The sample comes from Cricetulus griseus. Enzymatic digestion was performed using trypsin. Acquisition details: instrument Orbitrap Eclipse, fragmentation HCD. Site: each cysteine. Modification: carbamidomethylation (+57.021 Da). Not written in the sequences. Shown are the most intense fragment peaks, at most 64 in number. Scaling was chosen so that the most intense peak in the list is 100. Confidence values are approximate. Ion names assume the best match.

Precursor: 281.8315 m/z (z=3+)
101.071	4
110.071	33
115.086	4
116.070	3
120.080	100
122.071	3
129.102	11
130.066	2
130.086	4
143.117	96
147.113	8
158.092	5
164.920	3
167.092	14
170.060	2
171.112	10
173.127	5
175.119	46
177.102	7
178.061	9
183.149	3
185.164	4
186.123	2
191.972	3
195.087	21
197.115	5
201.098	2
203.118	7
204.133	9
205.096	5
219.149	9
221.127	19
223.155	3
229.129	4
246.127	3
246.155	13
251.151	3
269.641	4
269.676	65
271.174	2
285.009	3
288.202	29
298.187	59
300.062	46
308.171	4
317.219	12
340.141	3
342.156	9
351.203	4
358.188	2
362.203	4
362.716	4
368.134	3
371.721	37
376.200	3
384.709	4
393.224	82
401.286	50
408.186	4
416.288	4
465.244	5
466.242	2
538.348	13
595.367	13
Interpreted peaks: y1+ at 175.119, y2+ at 288.202, y3+ at 401.286, y4+ at 538.348, y4++ at 269.676, y5+ at 595.367, y5++ at 298.187, y6++ at 371.721, y1-NH3+ at 158.092, y2-NH3+ at 271.174, b5-H2O++ at 269.641, a2+ at 221.127, GH-CO internal at 167.092, FG-CO internal at 177.102, GH internal at 195.087, FG internal at 205.096, HL-CO internal at 223.155, HL internal at 251.151, GHL internal at 308.171, FGH internal at 342.156, imm(H) at 110.071, imm(F) at 120.080
Shortlist: {"TFGHLLR": "99%"}
Modifications: none | Precursor error: -4.3 ppm | Explained intensity: 57% | Bond coverage: 6 of 6 | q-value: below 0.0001